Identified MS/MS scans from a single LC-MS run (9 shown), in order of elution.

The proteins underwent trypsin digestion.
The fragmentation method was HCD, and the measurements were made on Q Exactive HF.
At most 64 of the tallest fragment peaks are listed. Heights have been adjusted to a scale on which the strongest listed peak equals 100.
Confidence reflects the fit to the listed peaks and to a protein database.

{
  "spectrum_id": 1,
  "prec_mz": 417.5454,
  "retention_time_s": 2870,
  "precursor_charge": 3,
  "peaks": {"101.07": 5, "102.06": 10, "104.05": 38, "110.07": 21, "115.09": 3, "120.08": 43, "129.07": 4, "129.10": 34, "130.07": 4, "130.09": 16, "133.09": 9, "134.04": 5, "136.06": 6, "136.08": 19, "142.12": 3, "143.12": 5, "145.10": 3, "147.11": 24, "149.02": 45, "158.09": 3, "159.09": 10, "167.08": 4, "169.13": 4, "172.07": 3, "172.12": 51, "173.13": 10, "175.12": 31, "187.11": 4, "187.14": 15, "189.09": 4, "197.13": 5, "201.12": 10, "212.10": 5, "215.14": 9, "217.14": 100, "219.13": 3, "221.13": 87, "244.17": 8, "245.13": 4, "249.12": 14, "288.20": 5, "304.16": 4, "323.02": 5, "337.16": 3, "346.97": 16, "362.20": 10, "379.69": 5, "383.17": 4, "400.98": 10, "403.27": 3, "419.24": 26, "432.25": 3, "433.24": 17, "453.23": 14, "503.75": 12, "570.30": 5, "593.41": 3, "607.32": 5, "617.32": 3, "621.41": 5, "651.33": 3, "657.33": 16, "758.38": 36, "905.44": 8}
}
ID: MITFTSHASQK (confidence 0.99)
Molecular formula: C54H87N15O17S
Error: +1.5 ppm
Measured neutral mass: 1249.614 Da
Residues the ladder does not order: M1-I2, S9-Q10
Peaks accounted for:
147.11 y1 +K
362.20 y3 +SQ
433.24 y4 +A
570.30 y5 +H
657.33 y6 +S
758.38 y7 +T
379.69 y7++
905.44 y8 +F
453.23 y8++
503.75 y9++ +T
245.13 b2 +MI
129.10 y1-H2O
130.09 y1-NH3
217.14 a2
187.14 int. IT-CO
189.09 int. TS
197.13 int. IT-H2O
215.14 int. IT
221.13 int. TF-CO
249.12 int. TF
101.07 imm. Q
104.05 imm. M
110.07 imm. H
120.08 imm. F

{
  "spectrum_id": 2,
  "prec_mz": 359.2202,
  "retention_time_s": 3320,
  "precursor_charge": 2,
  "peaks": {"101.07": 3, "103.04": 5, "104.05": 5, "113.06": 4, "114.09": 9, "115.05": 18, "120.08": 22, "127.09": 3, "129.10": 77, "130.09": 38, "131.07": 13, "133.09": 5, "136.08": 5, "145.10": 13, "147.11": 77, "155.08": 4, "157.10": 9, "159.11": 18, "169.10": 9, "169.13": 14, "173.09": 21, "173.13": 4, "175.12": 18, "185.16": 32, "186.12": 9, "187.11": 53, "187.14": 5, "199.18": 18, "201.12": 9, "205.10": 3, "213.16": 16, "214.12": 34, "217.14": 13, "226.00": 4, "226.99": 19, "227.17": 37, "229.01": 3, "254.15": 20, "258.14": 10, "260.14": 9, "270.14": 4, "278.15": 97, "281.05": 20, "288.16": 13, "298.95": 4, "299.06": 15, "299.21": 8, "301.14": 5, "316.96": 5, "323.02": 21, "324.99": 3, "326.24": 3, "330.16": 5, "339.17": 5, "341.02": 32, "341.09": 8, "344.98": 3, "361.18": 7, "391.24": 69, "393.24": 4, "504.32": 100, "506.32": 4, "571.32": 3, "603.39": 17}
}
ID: GGVILMK (confidence 0.99)
Molecular formula: C32H60N8O8S
Error: +0.5 ppm
Measured neutral mass: 716.426 Da
Residues the ladder does not order: none
Peaks accounted for:
147.11 y1 +K
278.15 y2 +M
391.24 y3 +L
504.32 y4 +I
603.39 y5 +V
115.05 b2 +GG
214.12 b3 +V
571.32 b6 +ILM
129.10 y1-H2O
130.09 y1-NH3
260.14 y2-H2O
186.12 a3
157.10 int. GV
185.16 int. VI-CO
199.18 int. IL-CO
213.16 int. VI
227.17 int. IL
326.24 int. VIL
104.05 imm. M

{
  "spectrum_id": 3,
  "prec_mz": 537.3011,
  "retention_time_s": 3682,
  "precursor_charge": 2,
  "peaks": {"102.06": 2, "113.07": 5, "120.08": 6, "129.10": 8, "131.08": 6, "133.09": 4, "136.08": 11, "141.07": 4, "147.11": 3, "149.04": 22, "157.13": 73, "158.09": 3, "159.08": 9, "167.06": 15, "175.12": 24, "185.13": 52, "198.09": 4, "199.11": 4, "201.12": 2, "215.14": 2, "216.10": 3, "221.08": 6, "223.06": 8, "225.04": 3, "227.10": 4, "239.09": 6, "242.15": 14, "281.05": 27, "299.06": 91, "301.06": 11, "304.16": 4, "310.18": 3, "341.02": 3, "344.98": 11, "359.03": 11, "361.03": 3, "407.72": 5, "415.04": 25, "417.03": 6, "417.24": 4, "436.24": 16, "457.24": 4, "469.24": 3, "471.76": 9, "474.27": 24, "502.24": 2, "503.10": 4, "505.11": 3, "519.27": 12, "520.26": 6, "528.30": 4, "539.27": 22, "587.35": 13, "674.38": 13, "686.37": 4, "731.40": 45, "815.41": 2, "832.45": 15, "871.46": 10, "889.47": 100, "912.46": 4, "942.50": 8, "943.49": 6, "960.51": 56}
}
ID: IAGTGSLGLER (confidence 0.99)
Molecular formula: C45H80N14O16
Error: -0.0 ppm
Measured neutral mass: 1072.588 Da
Residues the ladder does not order: none
Peaks accounted for:
175.12 y1 +R
304.16 y2 +E
417.24 y3 +L
474.27 y4 +G
587.35 y5 +L
674.38 y6 +S
731.40 y7 +G
832.45 y8 +T
889.47 y9 +G
960.51 y10 +A
185.13 b2 +IA
242.15 b3 +G
158.09 y1-NH3
457.24 y4-NH3
407.72 y8-H2O++
871.46 y9-H2O
436.24 y9-H2O++
942.50 y10-H2O
943.49 y10-NH3
471.76 y10-H2O++
469.24 b6-H2O
157.13 a2
528.30 precursor-H2O++
131.08 int. GT-CO
141.07 int. GT-H2O
159.08 int. GT
198.09 int. GTG-H2O
201.12 int. SL
216.10 int. GTG
102.06 imm. E

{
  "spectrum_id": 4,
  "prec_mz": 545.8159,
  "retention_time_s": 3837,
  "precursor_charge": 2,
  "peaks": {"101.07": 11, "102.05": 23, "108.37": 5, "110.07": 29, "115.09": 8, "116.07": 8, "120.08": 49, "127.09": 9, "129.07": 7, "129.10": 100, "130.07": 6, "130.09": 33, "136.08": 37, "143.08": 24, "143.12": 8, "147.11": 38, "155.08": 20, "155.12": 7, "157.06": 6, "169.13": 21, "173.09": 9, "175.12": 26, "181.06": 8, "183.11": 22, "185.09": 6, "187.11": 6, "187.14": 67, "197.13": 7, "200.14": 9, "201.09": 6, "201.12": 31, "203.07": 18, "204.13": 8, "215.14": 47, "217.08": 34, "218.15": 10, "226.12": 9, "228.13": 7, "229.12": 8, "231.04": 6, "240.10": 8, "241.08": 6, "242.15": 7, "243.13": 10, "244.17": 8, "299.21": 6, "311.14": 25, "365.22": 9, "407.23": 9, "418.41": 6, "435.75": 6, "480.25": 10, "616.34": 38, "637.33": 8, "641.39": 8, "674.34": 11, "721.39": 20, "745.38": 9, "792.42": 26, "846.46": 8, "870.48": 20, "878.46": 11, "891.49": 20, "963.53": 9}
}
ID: KAVAGALDFAK (confidence 0.99)
Molecular formula: C50H83N13O14
Error: -0.9 ppm
Measured neutral mass: 1089.617 Da
Residues the ladder does not order: K1-A2, G5-L7
Peaks accounted for:
147.11 y1 +K
218.15 y2 +A
365.22 y3 +F
480.25 y4 +D
721.39 y7 +GAL
792.42 y8 +A
891.49 y9 +V
200.14 b2 +KA
299.21 b3 +V
129.10 y1-H2O
130.09 y1-NH3
201.12 y2-NH3
183.11 b2-NH3
228.13 int. VAG
120.08 imm. F

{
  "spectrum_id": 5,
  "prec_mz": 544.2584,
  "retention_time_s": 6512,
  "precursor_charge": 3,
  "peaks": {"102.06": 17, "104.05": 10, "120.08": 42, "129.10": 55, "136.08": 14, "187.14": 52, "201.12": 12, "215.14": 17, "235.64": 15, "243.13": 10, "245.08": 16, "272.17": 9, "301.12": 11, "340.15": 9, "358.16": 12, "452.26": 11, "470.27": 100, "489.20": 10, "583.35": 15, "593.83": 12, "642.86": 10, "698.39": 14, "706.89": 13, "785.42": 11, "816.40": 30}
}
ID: MDEIDELSDLPTPR (confidence 0.90)
Molecular formula: C68H111N17O27S
Error: -1.4 ppm
Measured neutral mass: 1629.753 Da
Residues the ladder does not order: M1-I4, D5-L7, P11-T12, P13-R14
Peaks accounted for:
272.17 y2 +PR
470.27 y4 +PT
235.64 y4++
583.35 y5 +L
698.39 y6 +D
785.42 y7 +S
489.20 b4
340.15 int. DEI-H2O
358.16 int. DEI
102.06 imm. E
104.05 imm. M

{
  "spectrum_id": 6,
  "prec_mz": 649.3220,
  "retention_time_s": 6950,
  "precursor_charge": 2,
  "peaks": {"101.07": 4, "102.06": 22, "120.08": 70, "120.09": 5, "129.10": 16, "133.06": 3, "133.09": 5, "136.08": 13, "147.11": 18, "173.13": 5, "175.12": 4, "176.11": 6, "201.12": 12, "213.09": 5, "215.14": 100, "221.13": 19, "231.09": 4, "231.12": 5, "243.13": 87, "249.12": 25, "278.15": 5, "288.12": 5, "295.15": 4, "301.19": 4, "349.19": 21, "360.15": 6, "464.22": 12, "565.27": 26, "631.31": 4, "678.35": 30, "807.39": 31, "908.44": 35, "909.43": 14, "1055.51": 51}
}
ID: LEFTELTDAMK (confidence 0.99)
Molecular formula: C57H92N12O20S
Error: +1.8 ppm
Measured neutral mass: 1296.629 Da
Residues the ladder does not order: L1-E2
Peaks accounted for:
147.11 y1 +K
278.15 y2 +M
349.19 y3 +A
464.22 y4 +D
565.27 y5 +T
678.35 y6 +L
807.39 y7 +E
908.44 y8 +T
1055.51 y9 +F
243.13 b2 +LE
129.10 y1-H2O
215.14 a2
221.13 int. FT-CO
249.12 int. FT
288.12 int. TDA
102.06 imm. E
120.08 imm. F

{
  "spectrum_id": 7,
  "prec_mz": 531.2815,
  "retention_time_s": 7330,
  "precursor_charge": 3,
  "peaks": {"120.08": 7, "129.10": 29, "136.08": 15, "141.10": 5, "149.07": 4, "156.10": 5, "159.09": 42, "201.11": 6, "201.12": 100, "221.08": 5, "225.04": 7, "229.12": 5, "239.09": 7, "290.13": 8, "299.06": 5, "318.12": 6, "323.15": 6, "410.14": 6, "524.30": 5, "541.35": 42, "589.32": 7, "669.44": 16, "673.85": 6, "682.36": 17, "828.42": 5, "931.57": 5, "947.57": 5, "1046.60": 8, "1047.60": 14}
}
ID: DIWMDYVKPVAVR (confidence 0.99)
Molecular formula: C74H114N18O19S
Error: -0.1 ppm
Measured neutral mass: 1590.823 Da
Residues the ladder does not order: D1-I2, Y6-V7, P9-R13
Peaks accounted for:
541.35 y5
669.44 y6 +K
931.57 y8 +YV
1046.60 y9 +D
589.32 y10++ +M
682.36 y11++ +W
229.12 b2 +DI
673.85 y11-NH3++
201.12 a2
290.13 int. WM-CO
318.12 int. WM
410.14 int. MDY
136.08 imm. Y
159.09 imm. W

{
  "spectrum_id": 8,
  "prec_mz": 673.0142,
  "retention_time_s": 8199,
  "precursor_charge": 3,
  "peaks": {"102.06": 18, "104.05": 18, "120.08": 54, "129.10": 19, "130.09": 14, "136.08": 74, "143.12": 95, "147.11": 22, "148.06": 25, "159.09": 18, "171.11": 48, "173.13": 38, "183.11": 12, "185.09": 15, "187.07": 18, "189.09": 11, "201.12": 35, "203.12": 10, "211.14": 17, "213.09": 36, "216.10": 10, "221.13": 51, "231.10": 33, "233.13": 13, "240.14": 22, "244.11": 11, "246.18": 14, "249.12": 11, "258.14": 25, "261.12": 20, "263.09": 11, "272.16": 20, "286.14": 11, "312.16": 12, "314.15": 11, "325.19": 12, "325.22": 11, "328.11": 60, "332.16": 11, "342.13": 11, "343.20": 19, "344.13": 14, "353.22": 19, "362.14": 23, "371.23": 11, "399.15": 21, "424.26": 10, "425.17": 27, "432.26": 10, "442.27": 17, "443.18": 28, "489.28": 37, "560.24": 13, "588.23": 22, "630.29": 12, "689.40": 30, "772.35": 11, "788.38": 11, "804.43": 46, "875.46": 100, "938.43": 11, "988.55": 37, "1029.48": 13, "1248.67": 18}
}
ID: AVSLAPDDPYIADSLGWVK (confidence 0.99)
Molecular formula: C93H141N21O29
Error: +0.2 ppm
Measured neutral mass: 2016.021 Da
Residues the ladder does not order: A1-V2, P6-D8, P9-Y10, S14-L15
Peaks accounted for:
147.11 y1 +K
246.18 y2 +V
432.26 y3 +W
489.28 y4 +G
689.40 y6 +SL
804.43 y7 +D
875.46 y8 +A
988.55 y9 +I
1248.67 y11 +PY
788.38 y14++ +PDD
171.11 b2 +AV
258.14 b3 +S
371.23 b4 +L
442.27 b5 +A
129.10 y1-H2O
130.09 y1-NH3
240.14 b3-H2O
353.22 b4-H2O
424.26 b5-H2O
143.12 a2
173.13 int. SL-CO
183.11 int. SL-H2O
185.09 int. PD-CO
187.07 int. AD
201.12 int. SL
213.09 int. PD
233.13 int. PY-CO
244.11 int. GW
261.12 int. PY
272.16 int. SLA
328.11 int. PDD
399.15 int. APDD
425.17 int. PDDP
588.23 int. PDDPY
136.08 imm. Y
159.09 imm. W

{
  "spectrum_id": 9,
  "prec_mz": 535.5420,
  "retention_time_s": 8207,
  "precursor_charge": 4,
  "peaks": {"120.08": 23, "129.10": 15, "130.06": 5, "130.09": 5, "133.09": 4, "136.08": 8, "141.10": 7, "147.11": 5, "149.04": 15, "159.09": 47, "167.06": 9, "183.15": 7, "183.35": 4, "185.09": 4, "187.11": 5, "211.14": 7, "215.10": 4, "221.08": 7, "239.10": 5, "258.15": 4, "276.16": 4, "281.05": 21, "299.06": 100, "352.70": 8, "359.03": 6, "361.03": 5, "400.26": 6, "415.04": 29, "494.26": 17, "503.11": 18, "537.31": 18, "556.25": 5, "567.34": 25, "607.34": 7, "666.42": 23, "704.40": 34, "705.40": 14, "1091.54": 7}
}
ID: KLEPVVVDPASNWPLFAEK (confidence 0.90)
Molecular formula: C101H155N23O28
Error: -1.1 ppm
Measured neutral mass: 2138.139 Da
Residues the ladder does not order: K1-V5, V7-A10, S11-W13, F16-A17
Peaks accounted for:
147.11 y1 +K
276.16 y2 +E
494.26 y4 +FA
607.34 y5 +L
704.40 y6 +P
352.70 y6++
1091.54 y9 +SNW
567.34 b5
666.42 b6 +V
129.10 y1-H2O
130.09 y1-NH3
258.15 y2-H2O
556.25 int. PASNW
120.08 imm. F
159.09 imm. W